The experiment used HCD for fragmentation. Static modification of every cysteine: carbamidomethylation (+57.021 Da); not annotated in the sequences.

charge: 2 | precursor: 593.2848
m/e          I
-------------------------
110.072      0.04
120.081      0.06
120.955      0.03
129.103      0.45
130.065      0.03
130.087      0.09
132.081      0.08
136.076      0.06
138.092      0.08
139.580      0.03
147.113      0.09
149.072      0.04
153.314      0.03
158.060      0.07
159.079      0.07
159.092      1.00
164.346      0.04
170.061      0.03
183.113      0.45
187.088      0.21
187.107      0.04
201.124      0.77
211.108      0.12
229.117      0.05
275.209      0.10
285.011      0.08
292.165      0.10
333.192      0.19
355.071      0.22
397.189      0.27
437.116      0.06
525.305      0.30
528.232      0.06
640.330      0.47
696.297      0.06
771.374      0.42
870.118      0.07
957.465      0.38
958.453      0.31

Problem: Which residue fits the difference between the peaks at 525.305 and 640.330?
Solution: Subtraction gives 115.025, which matches the residue mass of aspartate (D) (115.027).

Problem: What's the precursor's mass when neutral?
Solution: By the relation M = (m/z − 1.00728) × 2, M is 1184.555 Da.

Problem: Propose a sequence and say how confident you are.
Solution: EVWMDSYKK
Confidence: confident
Competing matches: none in contention

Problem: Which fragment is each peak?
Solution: {"147.113": "y1 +K", "275.209": "y2 +K", "525.305": "y4 +SY", "640.330": "y5 +D", "771.374": "y6 +M", "229.117": "b2 +EV", "129.103": "y1-18", "130.087": "y1-17", "211.108": "b2-18", "397.189": "b3-18", "528.232": "b4-18", "201.124": "a2", "292.165": "internal YK", "136.076": "immonium Y", "159.092": "immonium W"}

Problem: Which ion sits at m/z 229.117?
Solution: m/z: 229.117 | Ion: b2 | Description: the first 2 residues (EV), charge 1+

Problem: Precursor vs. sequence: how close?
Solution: m/z (calc) = 593.2841; error = +1.2 ppm.

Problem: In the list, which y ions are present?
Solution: y1, y2, y4, y5 and y6.

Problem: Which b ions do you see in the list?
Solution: b2.